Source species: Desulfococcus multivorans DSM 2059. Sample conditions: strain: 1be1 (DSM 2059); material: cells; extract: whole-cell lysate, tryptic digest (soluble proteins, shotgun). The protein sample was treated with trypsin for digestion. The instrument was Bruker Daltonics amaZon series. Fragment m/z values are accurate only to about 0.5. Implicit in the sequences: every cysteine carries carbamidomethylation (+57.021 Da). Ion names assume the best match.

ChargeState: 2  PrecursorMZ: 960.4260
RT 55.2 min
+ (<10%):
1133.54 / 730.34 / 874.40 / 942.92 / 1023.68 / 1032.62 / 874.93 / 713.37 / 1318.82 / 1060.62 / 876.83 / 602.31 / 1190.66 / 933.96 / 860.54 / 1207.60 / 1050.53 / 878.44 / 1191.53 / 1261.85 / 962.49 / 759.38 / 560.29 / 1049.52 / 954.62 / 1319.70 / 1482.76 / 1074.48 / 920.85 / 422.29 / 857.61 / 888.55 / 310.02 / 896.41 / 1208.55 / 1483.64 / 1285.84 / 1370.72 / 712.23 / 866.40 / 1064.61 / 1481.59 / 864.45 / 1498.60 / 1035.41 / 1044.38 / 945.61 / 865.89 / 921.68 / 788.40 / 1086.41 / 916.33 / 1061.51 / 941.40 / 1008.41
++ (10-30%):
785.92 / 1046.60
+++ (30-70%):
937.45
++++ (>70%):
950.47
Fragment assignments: {"b(5)": 602.31, "y(6)": 713.37, "b(7)": 730.34, "a(8)": 759.38, "y(7)": 860.54, "y(16)^2": 874.40, "b(11)": 1060.62, "b(11)+i": 1061.51, "y(10)": 1133.54, "y(11)": 1190.66, "y(11)+i": 1191.53, "b(12)": 1207.60, "b(12)+i": 1208.55, "y(12)": 1261.85, "y(13)": 1318.82, "y(13)+i": 1319.70}
Suggested sequence: ATHEYGAGTATFYQTSSK
Probability correct: 99%
Also possible: none
Modified residues: none | Chemical formula: C84H122N22O30 | Theoretical neutral mass: 1918.8697 Da | Explained intensity: 19% | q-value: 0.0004 | Protein: Adenylylsulfate reductase, alpha subunit (dsmv_0618, S7UU91) | Position in protein: 540-557 | Organism: Desulfococcus multivorans | Observed mass: 1918.837 Da